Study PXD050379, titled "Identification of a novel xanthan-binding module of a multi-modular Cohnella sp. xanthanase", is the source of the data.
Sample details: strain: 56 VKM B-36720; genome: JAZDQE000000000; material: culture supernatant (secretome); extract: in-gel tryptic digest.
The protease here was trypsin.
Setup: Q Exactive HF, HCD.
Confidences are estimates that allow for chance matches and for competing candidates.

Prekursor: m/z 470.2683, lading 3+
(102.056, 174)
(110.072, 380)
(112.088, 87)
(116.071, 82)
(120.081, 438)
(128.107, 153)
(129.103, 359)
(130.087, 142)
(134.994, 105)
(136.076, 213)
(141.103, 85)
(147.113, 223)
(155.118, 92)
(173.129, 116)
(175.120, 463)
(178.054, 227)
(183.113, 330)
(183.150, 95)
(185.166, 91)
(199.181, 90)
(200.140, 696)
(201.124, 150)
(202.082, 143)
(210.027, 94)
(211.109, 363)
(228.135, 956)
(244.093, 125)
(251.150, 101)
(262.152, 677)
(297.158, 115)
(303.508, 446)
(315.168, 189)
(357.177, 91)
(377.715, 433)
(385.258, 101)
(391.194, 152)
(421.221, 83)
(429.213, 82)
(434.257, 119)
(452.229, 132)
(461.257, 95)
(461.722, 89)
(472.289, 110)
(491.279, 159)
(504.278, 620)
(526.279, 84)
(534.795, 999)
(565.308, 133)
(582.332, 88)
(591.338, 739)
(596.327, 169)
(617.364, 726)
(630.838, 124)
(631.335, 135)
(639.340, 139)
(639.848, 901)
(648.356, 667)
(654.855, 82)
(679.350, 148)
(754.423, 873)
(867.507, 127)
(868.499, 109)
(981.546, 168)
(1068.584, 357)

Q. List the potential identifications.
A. INLSNLHIIESR
Reliability: 99%

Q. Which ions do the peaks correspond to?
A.
| m/z | ion |
|---|---|
| 534.795 | y9^2+ |
| 228.135 | b2 |
| 639.848 | y11-17^2+ |
| 754.423 | y6 |
| 591.338 | y10^2+ |
| 617.364 | y5 |
| 200.140 | a2 |
| 262.152 | y2 |
| 648.356 | y11^2+ |
| 504.278 | y4 |
| 175.120 | y1 |
| 377.715 | y6^2+ |
| 110.072 | Imm-H |
| 211.109 | b2-17 |
| 1068.584 | y9 |
| 183.113 | int LS-18 |
| 315.168 | int NLS |
| 102.056 | Imm-E |
| 981.546 | y8 |
| 491.279 | y8^2+ |
| 391.194 | y3 |
| 201.124 | int LS |
| 202.082 | int SN |
| 452.229 | int SNLH |
| 867.507 | y7 |
| 434.257 | y7^2+ |
| 173.129 | int LS-28 |
| 297.158 | int NLS-18 |
| 251.150 | int LH |
| 582.332 | y10-18^2+ |
| 112.088 | Imm-R-17 |
| 526.279 | y9-17^2+ |
| 429.213 | int NLSN |

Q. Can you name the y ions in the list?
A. y1, y2, y3, y4, y5, y6, y7, y8, y9, y10 and y11.